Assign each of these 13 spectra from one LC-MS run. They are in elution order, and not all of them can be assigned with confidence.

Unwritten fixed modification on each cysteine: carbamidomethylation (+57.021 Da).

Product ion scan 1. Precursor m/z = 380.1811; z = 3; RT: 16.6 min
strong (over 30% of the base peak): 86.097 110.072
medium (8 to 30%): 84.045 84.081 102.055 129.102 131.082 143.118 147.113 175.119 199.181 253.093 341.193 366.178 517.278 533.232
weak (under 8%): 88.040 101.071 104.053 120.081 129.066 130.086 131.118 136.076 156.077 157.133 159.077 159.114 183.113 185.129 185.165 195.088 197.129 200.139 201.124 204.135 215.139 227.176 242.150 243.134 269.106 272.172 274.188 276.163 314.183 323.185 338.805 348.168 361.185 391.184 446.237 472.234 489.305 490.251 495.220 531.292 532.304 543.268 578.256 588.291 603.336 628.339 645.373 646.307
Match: HDLETAMHGK
Posterior probability: 0.99
Precursor error: -1.9 ppm; Explained intensity: 59%; Residues the ladder does not order: H1-D2
Assigned peaks: 84.045 (immonium E-H2O); 84.081 (immonium K-NH3); 86.097 (immonium L/I); 88.040 (immonium D); 102.055 (immonium E); 104.053 (immonium M); 110.072 (immonium H); 129.102 (y1-H2O+); 130.086 (y1-NH3+); 147.113 (y1+); 195.088 (internal-HG); 204.135 (y2+); 215.139 (internal-LE-CO); 243.134 (internal-LE); 253.093 (b2+); 269.106 (internal-MH); 323.185 (y3-H2O+); 341.193 (y3+); 348.168 (b3-H2O+); 366.178 (b3+); 472.234 (y4+); 495.220 (b4+); 543.268 (y5+); 578.256 (b5-H2O+)

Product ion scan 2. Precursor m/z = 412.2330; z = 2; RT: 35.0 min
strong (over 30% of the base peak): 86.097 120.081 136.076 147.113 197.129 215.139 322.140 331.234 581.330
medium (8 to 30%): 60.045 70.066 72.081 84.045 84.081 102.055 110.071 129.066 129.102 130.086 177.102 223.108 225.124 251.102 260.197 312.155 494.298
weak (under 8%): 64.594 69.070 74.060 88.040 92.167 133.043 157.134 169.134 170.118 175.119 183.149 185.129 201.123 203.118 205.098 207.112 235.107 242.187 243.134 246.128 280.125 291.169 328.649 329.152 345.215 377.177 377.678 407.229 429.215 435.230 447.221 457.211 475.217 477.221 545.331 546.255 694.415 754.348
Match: EISYAIK
Posterior probability: 0.98
Precursor error: +3.3 ppm; Explained intensity: 67%; Residues the ladder does not order: none
Assigned peaks: 60.045 (immonium S); 84.045 (immonium E-H2O); 84.081 (immonium K-NH3); 86.097 (immonium L/I); 102.055 (a1+); 129.102 (y1-H2O+); 130.086 (y1-NH3+); 136.076 (immonium Y); 147.113 (y1+); 157.134 (internal-AI-CO); 185.129 (internal-AI); 201.123 (internal-IS); 207.112 (internal-YA-CO); 215.139 (a2+); 223.108 (internal-SY-CO); 225.124 (b2-H2O+); 235.107 (internal-YA); 242.187 (y2-H2O+); 243.134 (b2+); 251.102 (internal-SY); 260.197 (y2+); 291.169 (y5++); 312.155 (b3-H2O+); 322.140 (internal-SYA); 331.234 (y3+); 475.217 (b4-H2O+); 494.298 (y4+); 546.255 (b5-H2O+); 581.330 (y5+); 694.415 (y6+)

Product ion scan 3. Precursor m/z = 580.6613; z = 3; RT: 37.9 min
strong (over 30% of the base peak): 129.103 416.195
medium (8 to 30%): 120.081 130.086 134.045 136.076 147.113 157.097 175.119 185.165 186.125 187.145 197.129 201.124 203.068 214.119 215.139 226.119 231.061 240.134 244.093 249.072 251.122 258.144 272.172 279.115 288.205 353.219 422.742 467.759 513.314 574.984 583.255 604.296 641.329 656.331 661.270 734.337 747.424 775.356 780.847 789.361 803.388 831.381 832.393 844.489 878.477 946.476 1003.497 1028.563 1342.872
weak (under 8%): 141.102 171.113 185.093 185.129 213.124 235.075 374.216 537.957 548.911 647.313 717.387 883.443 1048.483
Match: KPGLSQTPSPPHPQLR
Posterior probability: 0.90
Precursor error: +8.2 ppm; Explained intensity: 15%; Source protein: Cortactin-binding protein 2 (Cttnbp2, B9EJA2); Taxon: Mus musculus; Residues the ladder does not order: P2-T7, P8-S9, P11-H12, P13-Q14
Assigned peaks: 175.119 (y1+); 288.205 (y2+); 374.216 (y6++); 422.742 (y7++); 513.314 (y4+); 537.957 (y15+++); 574.984 (prec-NH3+++); 747.424 (y6+); 878.477 (b9-H2O+); 1028.563 (y9+)

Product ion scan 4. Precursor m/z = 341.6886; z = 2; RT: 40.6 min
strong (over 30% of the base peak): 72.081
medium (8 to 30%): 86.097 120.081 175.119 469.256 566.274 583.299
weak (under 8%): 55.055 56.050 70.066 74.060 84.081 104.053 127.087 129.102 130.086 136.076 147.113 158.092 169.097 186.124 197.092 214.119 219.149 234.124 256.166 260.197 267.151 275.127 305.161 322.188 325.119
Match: VNGAGHK
Posterior probability: 0.45
Assigned peaks: 72.081 (immonium V); 84.081 (immonium K-NH3); 129.102 (y1-H2O+); 130.086 (y1-NH3+); 147.113 (y1+); 186.124 (a2+); 197.092 (b2-NH3+); 214.119 (b2+); 469.256 (y5+); 566.274 (y6-NH3+); 583.299 (y6+)

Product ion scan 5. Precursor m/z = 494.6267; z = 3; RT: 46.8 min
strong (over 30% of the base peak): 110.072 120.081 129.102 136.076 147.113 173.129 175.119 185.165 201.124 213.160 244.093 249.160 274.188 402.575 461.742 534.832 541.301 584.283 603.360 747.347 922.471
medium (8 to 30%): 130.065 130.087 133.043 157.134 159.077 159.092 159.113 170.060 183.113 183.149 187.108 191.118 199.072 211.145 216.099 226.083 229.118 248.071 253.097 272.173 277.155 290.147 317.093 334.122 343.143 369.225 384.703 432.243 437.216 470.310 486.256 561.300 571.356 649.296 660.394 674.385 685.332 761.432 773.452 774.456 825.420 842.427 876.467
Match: YLHEVLRPVISR
Posterior probability: 0.90
Precursor error: +4.6 ppm; Explained intensity: 27%; Source protein: RasGAP-activating-like protein 1 (Rasal1, Q9Z268); Taxon: Mus musculus; Residues the ladder does not order: Y1-L2, V5-R7, P8-S11
Assigned peaks: 110.072 (immonium H); 136.076 (immonium Y); 175.119 (y1+); 249.160 (a2+); 277.155 (b2+); 402.575 (y10+++); 470.310 (y8++); 534.832 (y9++); 571.356 (y5+); 603.360 (y10++)

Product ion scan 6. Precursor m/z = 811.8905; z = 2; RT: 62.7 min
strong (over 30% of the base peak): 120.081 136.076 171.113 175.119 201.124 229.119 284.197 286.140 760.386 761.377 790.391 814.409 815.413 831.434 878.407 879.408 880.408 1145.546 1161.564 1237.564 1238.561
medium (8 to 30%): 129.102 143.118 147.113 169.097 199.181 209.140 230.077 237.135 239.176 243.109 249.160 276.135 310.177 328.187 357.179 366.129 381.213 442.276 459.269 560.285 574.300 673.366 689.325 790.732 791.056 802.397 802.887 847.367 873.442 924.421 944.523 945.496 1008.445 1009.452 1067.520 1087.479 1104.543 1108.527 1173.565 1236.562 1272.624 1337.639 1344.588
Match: EGFQGCLASVDLNGR
Posterior probability: 0.99
Precursor error: +9.0 ppm; Explained intensity: 24%; Source protein: Neurexin-1 (Nrxn1, Q9CS84); Taxon: Mus musculus; Residues the ladder does not order: E1-Q4, L12-G14
Assigned peaks: 120.081 (immonium F); 175.119 (y1+); 328.187 (internal-VDL); 459.269 (y4+); 574.300 (y5+); 673.366 (y6+); 760.386 (y7+); 802.887 (prec-H2O++); 814.409 (y8-NH3+); 831.434 (y8+); 944.523 (y9+); 1104.543 (y10+); 1161.564 (y11+); 1272.624 (y12-NH3+)

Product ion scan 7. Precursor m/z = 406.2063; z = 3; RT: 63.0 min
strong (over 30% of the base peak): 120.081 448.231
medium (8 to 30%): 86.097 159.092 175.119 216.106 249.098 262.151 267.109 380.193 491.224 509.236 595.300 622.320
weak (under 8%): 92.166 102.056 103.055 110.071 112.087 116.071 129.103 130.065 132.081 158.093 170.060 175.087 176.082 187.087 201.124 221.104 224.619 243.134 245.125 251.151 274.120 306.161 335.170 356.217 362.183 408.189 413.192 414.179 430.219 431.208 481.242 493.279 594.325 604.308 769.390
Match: EHLELFWSR
Posterior probability: 0.90
Precursor error: -5.4 ppm; Explained intensity: 90%; Residues the ladder does not order: E1-H2
Assigned peaks: 86.097 (immonium L/I); 102.056 (a1+); 110.071 (immonium H); 112.087 (immonium R-NH3); 120.081 (immonium F); 158.093 (y1-NH3+); 159.092 (immonium W); 175.119 (y1+); 216.106 (y3-NH3++); 224.619 (y3++); 243.134 (internal-LE); 245.125 (y2-NH3+); 249.098 (b2-H2O+); 251.151 (internal-HL); 262.151 (y2+); 267.109 (b2+); 274.120 (internal-WS); 356.217 (internal-LEL); 362.183 (b3-H2O+); 380.193 (b3+); 430.219 (y3-H2O+); 431.208 (y3-NH3+); 448.231 (y3+); 481.242 (a4+); 491.224 (b4-H2O+); 493.279 (internal-HLEL); 509.236 (b4+); 594.325 (a5+); 595.300 (y4+); 604.308 (b5-H2O+); 622.320 (b5+); 769.390 (b6+)

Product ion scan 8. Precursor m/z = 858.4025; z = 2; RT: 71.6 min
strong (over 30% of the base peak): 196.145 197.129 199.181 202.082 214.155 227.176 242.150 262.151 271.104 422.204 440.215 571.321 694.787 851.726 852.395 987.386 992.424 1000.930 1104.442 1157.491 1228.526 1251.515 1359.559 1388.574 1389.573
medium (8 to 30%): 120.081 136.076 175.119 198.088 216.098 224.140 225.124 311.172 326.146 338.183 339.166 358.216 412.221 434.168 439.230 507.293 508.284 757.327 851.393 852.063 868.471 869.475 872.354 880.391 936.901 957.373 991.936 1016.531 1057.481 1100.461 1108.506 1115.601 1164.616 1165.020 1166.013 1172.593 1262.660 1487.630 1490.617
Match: LLMMAGIDNCYTSAR
Posterior probability: 0.45
Assigned peaks: 136.076 (immonium Y); 175.119 (y1+); 199.181 (a2+); 227.176 (b2+); 358.216 (b3+); 757.327 (y6+)
Further peaks fit a co-eluting peptide: QLNTIQNAEAVHFFCNYEESR, 3+, precursor 857.40. Ions: 242.150 (b2+); 262.151 (y2+); 957.373 (y7+); 1104.442 (y8+); 1251.515 (y9+); 1388.574 (y10+); 1487.630 (y11+)

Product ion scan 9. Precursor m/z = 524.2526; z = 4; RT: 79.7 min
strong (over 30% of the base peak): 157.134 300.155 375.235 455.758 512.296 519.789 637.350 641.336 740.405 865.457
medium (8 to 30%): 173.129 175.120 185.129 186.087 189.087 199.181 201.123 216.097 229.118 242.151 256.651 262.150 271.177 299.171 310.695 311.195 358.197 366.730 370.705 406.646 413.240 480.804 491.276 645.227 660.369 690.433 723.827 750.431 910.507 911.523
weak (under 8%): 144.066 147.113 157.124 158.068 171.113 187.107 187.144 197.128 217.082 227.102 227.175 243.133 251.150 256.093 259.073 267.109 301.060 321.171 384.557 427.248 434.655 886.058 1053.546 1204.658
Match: ELNEFKSTEM[Oxidation]EVHELSR
Posterior probability: 0.80
Could also be: ELNEFKSTEM[Oxidation]EVEHLSR 0.10
The peaks leave doubt about the order of one residue pair.
Assigned peaks under the best match: 175.120 (y1+); 243.133 (b2+); 262.150 (y2+); 321.171 (y5++); 370.705 (y6++); 375.235 (y3+); 641.336 (y5+); 740.405 (y6+)

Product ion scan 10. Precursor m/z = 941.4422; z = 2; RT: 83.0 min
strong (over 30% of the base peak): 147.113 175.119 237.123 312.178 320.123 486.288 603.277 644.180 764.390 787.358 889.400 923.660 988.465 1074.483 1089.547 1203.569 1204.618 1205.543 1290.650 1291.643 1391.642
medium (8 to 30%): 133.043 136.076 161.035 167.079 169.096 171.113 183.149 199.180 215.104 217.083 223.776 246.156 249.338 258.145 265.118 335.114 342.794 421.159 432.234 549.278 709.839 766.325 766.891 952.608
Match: no peptide assigned

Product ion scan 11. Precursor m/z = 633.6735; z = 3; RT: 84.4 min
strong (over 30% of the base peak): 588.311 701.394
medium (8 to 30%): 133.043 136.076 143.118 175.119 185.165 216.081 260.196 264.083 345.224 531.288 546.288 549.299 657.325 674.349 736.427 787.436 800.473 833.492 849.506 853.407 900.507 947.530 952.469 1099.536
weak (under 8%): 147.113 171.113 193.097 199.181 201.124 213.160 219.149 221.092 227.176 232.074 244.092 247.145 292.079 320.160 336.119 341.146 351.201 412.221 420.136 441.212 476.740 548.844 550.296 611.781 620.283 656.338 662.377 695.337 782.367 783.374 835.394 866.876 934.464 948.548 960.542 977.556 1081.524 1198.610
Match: LSGPPDASGAVFVLGGEGLR
Posterior probability: 0.99
Precursor error: +4.7 ppm; Explained intensity: 51%; Source protein: Chronophin (Pdxp, P60487); Taxon: Mus musculus; Residues the ladder does not order: L1-S2, G3-G9, G16-E17, G18-L19
Assigned peaks: 143.118 (internal-AV-CO); 171.113 (internal-AV); 175.119 (y1+); 185.165 (internal-VL-CO); 201.124 (b2+); 213.160 (internal-VL); 219.149 (internal-VF-CO); 244.092 (internal-GGE); 247.145 (internal-VF); 345.224 (y3+); 351.201 (y7++); 531.288 (y5+); 588.311 (y6+); 701.394 (y7+); 782.367 (b9+); 835.394 (b10-H2O+); 853.407 (b10+); 934.464 (b11-H2O+); 947.530 (y9+); 952.469 (b11+); 1081.524 (b12-H2O+); 1099.536 (b12+); 1198.610 (b13+)

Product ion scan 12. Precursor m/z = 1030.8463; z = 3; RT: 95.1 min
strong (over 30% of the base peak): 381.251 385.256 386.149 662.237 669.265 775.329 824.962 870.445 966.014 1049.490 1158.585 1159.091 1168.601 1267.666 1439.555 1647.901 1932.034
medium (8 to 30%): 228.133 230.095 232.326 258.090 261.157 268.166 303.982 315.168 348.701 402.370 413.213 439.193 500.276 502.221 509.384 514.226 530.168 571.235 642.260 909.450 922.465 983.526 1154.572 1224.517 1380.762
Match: DSEGLCIPCQPGEPGLLVGQINQQDPLR
Posterior probability: 0.90
Precursor error: +8.4 ppm; Explained intensity: 67%; Source protein: Long-chain fatty acid transport protein 1 (Slc27a1, Q60714); Taxon: Mus musculus; Residues the ladder does not order: D1-L5, P8-Q10, P11-E13, P14-L16, G19-Q20, N22-Q24, P26-R28
Assigned peaks: 228.133 (internal-IN); 230.095 (internal-PC-CO); 258.090 (internal-PC); 268.166 (internal-PGL); 381.251 (internal-PGLL); 385.256 (y3+); 386.149 (internal-PCQ); 413.213 (internal-GQIN); 500.276 (y4+); 502.221 (b5+); 662.237 (b6+); 669.265 (internal-PCQPGE); 775.329 (b7+); 870.445 (y7+); 966.014 (y18++); 983.526 (y8+); 1158.585 (y21++); 1159.091 (y21++ 13C); 1168.601 (y10+); 1267.666 (y11+); 1380.762 (y12+); 1647.901 (y15+)

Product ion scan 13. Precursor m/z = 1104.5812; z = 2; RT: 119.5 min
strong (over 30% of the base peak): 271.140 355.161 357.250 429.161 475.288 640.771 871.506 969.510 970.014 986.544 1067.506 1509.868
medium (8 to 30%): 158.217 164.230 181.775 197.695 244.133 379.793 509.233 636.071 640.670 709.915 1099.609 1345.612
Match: AAQPTDDPLSLLDPLWTLNK
Posterior probability: 0.90
Precursor error: +0.2 ppm; Explained intensity: 60%; Source protein: Tyrosine-protein phosphatase non-receptor type 23 (Ptpn23, Q6PB44); Taxon: Mus musculus; Residues the ladder does not order: A1-Q3, P4-D7, P8-L11, P14-W16, T17-K20
Assigned peaks: 244.133 (y2-NH3+); 271.140 (b3+); 429.161 (internal-PTDD); 475.288 (y4+); 871.506 (y7+); 969.510 (y17++); 970.014 (y17++ 13C); 986.544 (y8+); 1099.609 (y9+); 1509.868 (y13+)

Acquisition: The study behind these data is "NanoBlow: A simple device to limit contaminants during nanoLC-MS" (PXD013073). The sample comes from Mus musculus. The study tests a simple gas-curtain device (NanoBlow) that keeps contaminant ions out of the mass spectrometer inlet during nanoLC-MS. A mouse brain tryptic digest was injected repeatedly at two peptide loads to follow contaminant build-up and peptide identifications over many injections. Whole mouse brain lysed in SDC, reduced/alkylated, trypsin digested, HLB-SPE cleanup; Easy-nLC 1000 with 7 cm C18-AQ column, 12 or 120 min gradients, Q Exactive positive mode, top-15 DDA HCD. Conditions of this sample: material: brain tryptic digest; dose: 100 ng peptide injected. Digestion of the proteins employed trypsin. Recorded with HCD fragmentation (instrument: Q Exactive).